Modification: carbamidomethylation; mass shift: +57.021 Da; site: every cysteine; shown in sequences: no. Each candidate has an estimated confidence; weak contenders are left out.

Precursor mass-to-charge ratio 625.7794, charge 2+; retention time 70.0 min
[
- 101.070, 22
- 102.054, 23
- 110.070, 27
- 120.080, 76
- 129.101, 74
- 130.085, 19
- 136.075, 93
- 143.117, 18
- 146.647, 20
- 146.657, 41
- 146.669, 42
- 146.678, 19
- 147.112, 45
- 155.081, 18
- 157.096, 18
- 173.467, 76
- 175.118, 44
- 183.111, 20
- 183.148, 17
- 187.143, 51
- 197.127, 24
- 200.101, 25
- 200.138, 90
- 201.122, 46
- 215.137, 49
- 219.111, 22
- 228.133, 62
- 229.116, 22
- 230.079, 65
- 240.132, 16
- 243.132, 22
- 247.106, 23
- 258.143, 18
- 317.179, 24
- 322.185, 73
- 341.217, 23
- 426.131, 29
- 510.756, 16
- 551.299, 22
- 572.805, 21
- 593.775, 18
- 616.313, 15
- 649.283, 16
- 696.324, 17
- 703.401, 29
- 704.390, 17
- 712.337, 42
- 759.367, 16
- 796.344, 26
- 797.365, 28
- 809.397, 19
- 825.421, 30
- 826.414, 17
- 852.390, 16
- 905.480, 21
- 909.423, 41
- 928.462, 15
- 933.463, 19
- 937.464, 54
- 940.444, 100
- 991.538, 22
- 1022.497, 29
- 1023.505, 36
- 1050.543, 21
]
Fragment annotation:
175.12,y1
322.19,y2
712.34,y5
825.42,y6
940.44,y7
426.13,b3
247.11,b2-CH4SO
593.78,prec-CH4SO²⁺
101.07,imm Q
120.08,imm F
136.08,imm Y
Match: YM[Oxidation]DIQFDFR
Conf.: high, 99%
PTMs: oxidation on M2
Precursor error: +0.4 ppm
Explained intensity: 26%
Cleavages seen: 5 of 8
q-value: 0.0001
Measured neutral mass: 1249.544 Da
Order not shown by the fragments: Y1-M2, Q5-D7

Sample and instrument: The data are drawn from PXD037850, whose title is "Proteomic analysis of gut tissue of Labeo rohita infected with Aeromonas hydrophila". The sample under study is from Labeo rohita. Sample conditions: material: intestine tissue; treatment: vehicle (PBS injection); time: 48 hours post infection. The enzyme used for digestion was trypsin. Peptides were fragmented with HCD and the spectra were recorded on Orbitrap Fusion.